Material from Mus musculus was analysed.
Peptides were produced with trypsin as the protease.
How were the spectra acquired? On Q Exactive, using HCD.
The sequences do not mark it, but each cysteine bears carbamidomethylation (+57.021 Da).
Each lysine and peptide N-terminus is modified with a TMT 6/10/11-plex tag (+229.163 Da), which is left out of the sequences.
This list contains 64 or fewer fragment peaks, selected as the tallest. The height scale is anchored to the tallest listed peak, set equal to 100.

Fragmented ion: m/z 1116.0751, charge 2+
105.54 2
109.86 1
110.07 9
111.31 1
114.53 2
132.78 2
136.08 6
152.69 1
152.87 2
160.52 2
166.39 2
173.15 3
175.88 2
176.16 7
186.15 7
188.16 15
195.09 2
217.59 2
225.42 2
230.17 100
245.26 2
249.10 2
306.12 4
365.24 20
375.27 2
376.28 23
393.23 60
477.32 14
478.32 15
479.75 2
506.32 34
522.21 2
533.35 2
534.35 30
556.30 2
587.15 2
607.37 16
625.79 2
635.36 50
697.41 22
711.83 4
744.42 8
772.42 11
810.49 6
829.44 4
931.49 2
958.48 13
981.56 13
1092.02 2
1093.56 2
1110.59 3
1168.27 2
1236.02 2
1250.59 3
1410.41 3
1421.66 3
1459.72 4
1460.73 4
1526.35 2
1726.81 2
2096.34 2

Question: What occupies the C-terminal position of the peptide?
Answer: Lysine, i.e. K.

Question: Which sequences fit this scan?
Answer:
* YLEHGEYEGNLYGTK: secure

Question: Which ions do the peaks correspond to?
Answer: 110.07 -> H immonium, 136.08 -> Y immonium, 195.09 -> internal HG, 230.17 -> cleaved tag, 365.24 -> a1, 376.28 -> y1, 393.23 -> b1, 477.32 -> y2, 478.32 -> a2, 506.32 -> b2, 534.35 -> y3, 607.37 -> a3, 625.79 -> b8^2, 635.36 -> b3, 697.41 -> y4, 744.42 -> a4, 772.42 -> b4, 810.49 -> y5, 829.44 -> b5, 958.48 -> b6, 981.56 -> y7, 1110.59 -> y8, 1250.59 -> b8, 1421.66 -> b10, 1459.72 -> y11, 1460.73 -> y11 13C

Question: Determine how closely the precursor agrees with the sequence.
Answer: Theoretical m/z = 1116.0729, thus error = +2.0 ppm.

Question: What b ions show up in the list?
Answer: b1, b2, b3, b4, b5, b6, b8 and b10.

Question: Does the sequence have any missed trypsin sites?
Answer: It has none.